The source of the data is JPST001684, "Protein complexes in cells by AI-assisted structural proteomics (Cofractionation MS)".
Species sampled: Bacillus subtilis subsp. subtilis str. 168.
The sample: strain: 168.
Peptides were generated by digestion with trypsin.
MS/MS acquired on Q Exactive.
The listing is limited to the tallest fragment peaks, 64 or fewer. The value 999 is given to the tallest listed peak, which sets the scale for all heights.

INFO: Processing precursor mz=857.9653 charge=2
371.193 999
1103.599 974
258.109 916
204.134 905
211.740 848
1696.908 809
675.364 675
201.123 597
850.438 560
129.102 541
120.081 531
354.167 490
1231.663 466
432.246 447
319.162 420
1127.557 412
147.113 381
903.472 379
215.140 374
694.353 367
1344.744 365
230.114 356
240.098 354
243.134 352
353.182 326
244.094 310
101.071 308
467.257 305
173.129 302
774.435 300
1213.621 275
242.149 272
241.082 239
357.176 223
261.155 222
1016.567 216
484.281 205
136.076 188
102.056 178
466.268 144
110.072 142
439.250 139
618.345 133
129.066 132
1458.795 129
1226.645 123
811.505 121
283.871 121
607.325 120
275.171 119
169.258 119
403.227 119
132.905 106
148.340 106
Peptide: QELLQSLEVGSVLDGK (99%)
Mods: none | Chemical formula: C74H127N19O27 | Monoisotopic mass: 1713.9149 Da | Explained intensity: 68% | Bond coverage: 13 of 15 | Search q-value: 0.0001 | Source protein: Small ribosomal subunit protein bS1 homolog (ypfD, P38494) | Location: 179-194 | Observed mass: 1713.916 Da | Order taken from the database: Q1-E2, S11-V12
Peak assignments:
mz,ion
147.113,y1
204.134,y2
319.162,y3
432.246,y4
618.345,y6
675.364,y7
774.435,y8
903.472,y9
1016.567,y10
1103.599,y11
1231.663,y12
1344.744,y13
258.109,b2
371.193,b3
484.281,b4
129.102,y1-18
607.325,y12-18^2
240.098,b2-18
241.082,b2-17
353.182,b3-18
354.167,b3-17
466.268,b4-18
467.257,b4-17
101.071,a1
230.114,a2
173.129,internal-SL-28
201.123,internal-SL
215.140,internal-EL-28
242.149,internal-LQ
243.134,internal-EL
102.056,Imm-E